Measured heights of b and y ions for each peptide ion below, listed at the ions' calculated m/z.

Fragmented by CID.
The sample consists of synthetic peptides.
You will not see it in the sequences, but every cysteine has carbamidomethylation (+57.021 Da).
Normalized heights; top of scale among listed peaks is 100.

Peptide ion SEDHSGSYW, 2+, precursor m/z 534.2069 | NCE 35
205.097 43 y(1)
217.082 4 b(2)
235.088 1 b(4)++
307.114 1 b(6)++
332.109 1 b(3)
368.160 15 y(2)
432.162 3 b(8)++
455.193 1 y(3)
469.168 4 b(4)
490.691 1 y(8)++
512.214 7 y(4)
556.200 2 b(5)
599.246 2 y(5)
613.221 4 b(6)
700.253 15 b(7)
736.305 1 y(6)
851.332 9 y(7)
863.317 100 b(8)
980.374 1 y(8)

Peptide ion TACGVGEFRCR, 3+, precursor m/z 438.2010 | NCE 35
173.092 9 b(2)
175.119 1 y(1)
246.129 1 y(3)++
319.663 5 y(4)++
333.123 2 b(3)
335.150 1 y(2)
384.185 1 y(5)++
390.144 1 b(4)
412.695 5 y(6)++
462.229 2 y(7)++
489.213 1 b(5)
490.740 24 y(8)++
546.234 1 b(6)
569.742 1 b(10)++
570.755 100 y(9)++
606.274 5 y(10)++
638.319 1 y(4)
675.277 1 b(7)
824.383 1 y(6)

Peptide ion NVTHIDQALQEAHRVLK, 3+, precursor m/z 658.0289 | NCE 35
214.119 4 b(2)
258.187 2 y(4)++
260.197 2 y(2)
283.158 1 b(5)++
315.166 2 b(3)
359.265 3 y(3)
362.235 3 y(6)++
440.220 3 b(8)++
452.225 4 b(4)
490.785 2 y(8)++
496.762 2 b(9)++
515.366 4 y(4)
547.327 3 y(9)++
560.791 5 b(10)++
565.309 7 b(5)
625.312 2 b(11)++
646.875 53 y(11)++
652.425 30 y(5)
680.336 2 b(6)
704.389 18 y(12)++
723.462 3 y(6)
729.360 3 b(13)++
760.931 12 y(13)++
807.411 9 b(14)++
808.395 5 b(7)
829.460 44 y(14)++
852.505 3 y(7)
856.945 7 b(15)++
879.984 100 y(15)++
913.487 15 b(16)++
929.518 2 y(16)++
980.564 3 y(8)
992.516 2 b(9)
1093.648 1 y(9)
1120.575 1 b(10)
1164.685 1 y(10)
1249.617 1 b(11)
1292.743 1 y(11)
1320.654 1 b(12)

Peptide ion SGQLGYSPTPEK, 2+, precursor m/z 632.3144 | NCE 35
273.119 20 b(3)
276.155 1 y(2)
373.208 33 y(3)
386.203 25 b(4)
411.206 1 y(7)++
443.225 12 b(5)
474.256 2 y(4)
496.258 1 y(9)++
560.288 11 y(10)++
571.309 28 y(5)
606.288 34 b(6)
658.341 62 y(6)
693.320 14 b(7)
790.373 1 b(8)
821.404 34 y(7)
878.425 100 y(8)
891.421 29 b(9)
988.473 1 b(10)
991.509 31 y(9)
1117.516 6 b(11)
1119.568 1 y(10)
1176.589 1 y(11)

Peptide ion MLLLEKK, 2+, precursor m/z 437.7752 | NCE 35
147.113 5 y(1)
245.132 34 b(2)
259.171 1 y(4)++
275.208 30 y(2)
315.713 4 y(5)++
358.216 16 b(3)
364.722 1 b(6)++
372.255 7 y(6)++
404.250 9 y(3)
471.300 4 b(4)
517.334 30 y(4)
600.343 24 b(5)
630.419 100 y(5)
728.438 2 b(6)
743.503 19 y(6)

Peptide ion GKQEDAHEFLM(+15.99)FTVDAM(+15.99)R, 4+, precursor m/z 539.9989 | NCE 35
157.595 1 b(3)++
175.119 1 y(1)
186.124 3 b(2)
197.099 1 y(3)++
222.116 1 b(4)++
254.613 2 y(4)++
256.121 1 b(7)+++
299.135 1 b(8)+++
304.147 6 y(5)++
314.182 2 b(3)
315.148 1 b(6)++
322.154 2 y(2)
348.158 1 b(9)+++
354.671 3 y(6)++
383.678 3 b(7)++
393.191 8 y(3)
428.205 5 y(7)++
434.864 17 b(11)+++
443.225 11 b(4)
448.199 8 b(8)++
483.887 7 b(12)+++
501.723 4 y(8)++
508.218 62 y(4)
510.236 3 y(12)+++
517.570 100 b(13)+++
521.733 14 b(9)++
533.915 4 y(13)+++
550.592 5 b(14)+++
558.252 20 b(5)
558.265 20 y(9)++
572.257 2 y(14)+++
578.275 9 b(10)++
588.935 5 b(15)+++
607.287 40 y(5)
612.614 2 b(16)+++
615.271 2 y(15)+++
629.289 2 b(6)
631.799 4 y(10)++
651.793 26 b(11)++
661.626 2 b(17)+++
696.320 11 y(11)++
700.656 6 y(17)+++
708.334 9 y(6)
725.327 14 b(12)++
764.850 1 y(12)++
775.851 22 b(13)++
800.368 16 y(13)++
825.385 3 b(14)++
855.403 4 y(7)
857.882 1 y(14)++
882.898 1 b(15)++
895.390 1 b(8)
918.417 1 b(16)++
922.403 1 y(15)++
986.432 1 y(16)++
991.935 1 b(17)++
1002.438 1 y(8)
1042.459 1 b(9)
1115.522 1 y(9)
1155.543 1 b(10)
1262.591 1 y(10)

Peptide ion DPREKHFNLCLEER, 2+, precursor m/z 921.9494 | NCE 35
304.162 1 y(2)
369.188 1 b(3)
433.204 1 y(3)
467.227 1 y(7)++
498.231 1 b(4)
546.288 1 y(4)
569.294 1 b(9)++
609.290 1 y(9)++
626.326 1 b(5)
649.309 1 b(10)++
673.338 1 y(10)++
705.851 1 b(11)++
706.319 1 y(5)
763.385 1 b(6)
770.372 1 b(12)++
815.910 1 y(12)++
819.403 1 y(6)
864.436 100 y(13)++
910.453 1 b(7)
1080.514 1 y(8)
1137.580 1 b(9)
1217.573 1 y(9)
1297.611 1 b(10)
1345.668 1 y(10)
1474.711 1 y(11)
1539.737 1 b(12)
1668.780 1 b(13)

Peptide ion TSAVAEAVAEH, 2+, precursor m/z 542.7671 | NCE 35
156.077 14 y(1)
189.087 3 b(2)
260.124 14 b(3)
285.119 6 y(2)
328.156 1 y(6)++
356.156 18 y(3)
359.193 31 b(4)
413.209 8 y(8)++
430.230 13 b(5)
448.727 5 y(9)++
455.225 22 y(4)
492.243 3 y(10)++
526.262 28 y(5)
559.272 7 b(6)
630.309 33 b(7)
655.305 30 y(6)
726.342 100 y(7)
729.378 25 b(8)
800.415 9 b(9)
825.410 35 y(8)
896.447 12 y(9)
929.457 31 b(10)
983.479 1 y(10)

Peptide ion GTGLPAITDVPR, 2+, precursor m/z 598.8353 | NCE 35
175.119 1 y(1)
216.098 1 b(3)
272.172 6 y(2)
329.182 18 b(4)
371.240 3 y(3)
386.222 1 y(7)++
426.235 1 b(5)
434.748 37 y(8)++
486.267 4 y(4)
491.290 2 y(9)++
497.272 2 b(6)
519.801 2 y(10)++
570.325 1 y(11)++
587.315 11 y(5)
610.356 3 b(7)
700.399 4 y(6)
711.404 1 b(8)
771.436 2 y(7)
826.430 2 b(9)
868.489 100 y(8)
925.499 5 b(10)
981.573 1 y(9)
1022.552 1 b(11)
1038.594 1 y(10)

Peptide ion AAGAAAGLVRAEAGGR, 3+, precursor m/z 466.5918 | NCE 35
143.081 3 b(2)
145.085 1 y(3)++
175.119 1 y(1)
200.103 3 b(3)
232.140 1 y(2)
245.124 1 y(5)++
271.140 7 b(4)
289.162 1 y(3)
342.177 6 b(5)
358.694 4 y(7)++
360.199 3 y(4)
408.228 6 y(8)++
413.214 8 b(6)
419.748 8 b(10)++
455.267 5 b(11)++
470.236 1 b(7)
489.242 2 y(5)
493.281 31 y(10)++
519.788 3 b(12)++
528.799 32 y(11)++
555.307 2 b(13)++
560.279 4 y(6)
564.318 29 y(12)++
583.320 2 b(8)
599.836 7 y(13)++
612.328 1 b(15)++
628.347 100 y(14)++
663.865 3 y(15)++
682.388 1 b(9)
716.380 1 y(7)
838.489 1 b(10)
909.526 1 b(11)
1038.569 1 b(12)

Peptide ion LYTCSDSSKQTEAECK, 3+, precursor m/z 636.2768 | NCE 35
254.115 1 y(4)++
277.155 6 b(2)
307.143 4 y(2)
318.637 1 y(5)++
369.160 1 y(6)++
378.202 1 b(3)
433.190 1 y(7)++
436.186 1 y(3)
497.237 1 y(8)++
507.223 3 y(4)
521.729 1 b(9)++
538.233 34 b(4)
540.753 1 y(9)++
584.269 8 y(10)++
585.758 9 b(10)++
636.266 1 y(5)
636.282 1 b(11)++
641.783 1 y(11)++
685.299 7 y(12)++
700.804 2 b(12)++
736.322 1 b(13)++
737.313 4 y(6)
740.292 1 b(6)
765.314 12 y(13)++
800.843 1 b(14)++
815.838 100 y(14)++
827.324 1 b(7)
865.372 2 y(7)
880.859 1 b(15)++
897.369 10 y(15)++
914.356 1 b(8)
993.467 1 y(8)
1042.451 1 b(9)
1080.499 1 y(9)
1167.531 1 y(10)
1170.510 1 b(10)
1271.557 1 b(11)
1282.558 1 y(11)
1369.590 1 y(12)

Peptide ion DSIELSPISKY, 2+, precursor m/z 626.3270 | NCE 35
182.081 3 y(1)
203.066 2 b(2)
304.176 1 y(5)++
310.176 11 y(2)
316.150 7 b(3)
397.208 29 y(3)
404.234 1 y(7)++
445.193 21 b(4)
468.755 1 y(8)++
510.292 1 y(4)
525.297 25 y(9)++
535.790 6 b(10)++
558.277 42 b(5)
568.814 1 y(10)++
607.345 49 y(5)
645.309 22 b(6)
694.377 100 y(6)
742.362 2 b(7)
807.461 42 y(7)
855.446 27 b(8)
936.504 46 y(8)
942.478 18 b(9)
1049.588 5 y(9)
1070.573 31 b(10)
1136.620 1 y(10)